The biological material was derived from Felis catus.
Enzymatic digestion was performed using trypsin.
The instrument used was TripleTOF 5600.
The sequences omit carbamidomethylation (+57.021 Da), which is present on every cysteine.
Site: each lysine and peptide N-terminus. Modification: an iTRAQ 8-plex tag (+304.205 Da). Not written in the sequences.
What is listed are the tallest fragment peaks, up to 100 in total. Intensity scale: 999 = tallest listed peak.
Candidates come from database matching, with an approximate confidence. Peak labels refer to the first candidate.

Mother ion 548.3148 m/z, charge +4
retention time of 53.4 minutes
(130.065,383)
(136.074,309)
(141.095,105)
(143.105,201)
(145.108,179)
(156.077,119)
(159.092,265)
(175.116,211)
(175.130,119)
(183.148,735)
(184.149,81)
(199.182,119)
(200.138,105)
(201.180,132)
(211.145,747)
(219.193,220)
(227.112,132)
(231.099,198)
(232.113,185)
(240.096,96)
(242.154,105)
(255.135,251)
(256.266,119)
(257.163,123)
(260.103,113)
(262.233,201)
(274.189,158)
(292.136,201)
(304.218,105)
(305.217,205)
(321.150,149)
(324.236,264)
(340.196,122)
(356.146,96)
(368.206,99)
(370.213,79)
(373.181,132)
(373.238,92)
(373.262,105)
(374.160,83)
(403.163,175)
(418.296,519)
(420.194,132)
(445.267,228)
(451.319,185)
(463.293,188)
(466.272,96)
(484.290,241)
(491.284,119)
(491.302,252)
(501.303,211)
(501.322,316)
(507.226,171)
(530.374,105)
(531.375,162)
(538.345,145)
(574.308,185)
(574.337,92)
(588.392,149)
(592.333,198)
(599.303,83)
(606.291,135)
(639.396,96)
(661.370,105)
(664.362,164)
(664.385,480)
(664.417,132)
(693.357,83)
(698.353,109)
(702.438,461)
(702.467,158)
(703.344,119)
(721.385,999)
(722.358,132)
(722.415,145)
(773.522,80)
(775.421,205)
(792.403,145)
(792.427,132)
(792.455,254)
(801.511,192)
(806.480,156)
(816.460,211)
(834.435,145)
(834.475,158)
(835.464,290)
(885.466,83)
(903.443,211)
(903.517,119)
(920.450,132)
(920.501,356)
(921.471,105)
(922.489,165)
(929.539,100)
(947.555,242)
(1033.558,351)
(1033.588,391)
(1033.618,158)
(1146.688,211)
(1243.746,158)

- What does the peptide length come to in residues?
  15 residues in total.

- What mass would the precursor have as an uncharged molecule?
  2189.230 Da, obtained as 4 × (m/z − 1.00728).

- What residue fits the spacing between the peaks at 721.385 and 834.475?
  That is a gap of 113.090, so it matches leucine or isoleucine (L/I) (residue mass 113.084).

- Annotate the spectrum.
  175.116 = y1 | 274.189 = y2 | 373.262 = y3 | 501.322 = y4 | 664.385 = y5 | 792.427 = y6 | 920.501 = y7 | 1033.588 = y8 | 1146.688 = y9 | 1243.746 = y10 | 491.284 = b1 | 592.333 = b2 | 721.385 = b3 | 834.475 = b4 | 947.555 = b5 | 257.163 = y2-NH3 | 484.290 = y4-NH3 | 775.421 = y6-NH3 | 574.337 = b2-H2O | 816.460 = b4-H2O | 929.539 = b5-H2O | 463.293 = a1 | 806.480 = a4 | 370.213 = int IQQ | 136.074 = immonium Y | 159.092 = immonium W | 305.217 = whole tag

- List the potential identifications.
  WTELLPLIQQYQVVR
How sure: high

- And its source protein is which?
  Ribonuclease inhibitor (RNH1, A0ABI7W5Q9), residues 58 to 72.

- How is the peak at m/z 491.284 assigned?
  The peak at m/z 491.284 is b1: the first residue (W), charge 1+.

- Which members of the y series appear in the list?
  y1, y2, y3, y4, y5, y6, y7, y8, y9 and y10.

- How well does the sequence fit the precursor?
  We calculate m/z 548.3202, so the error is -9.8 ppm.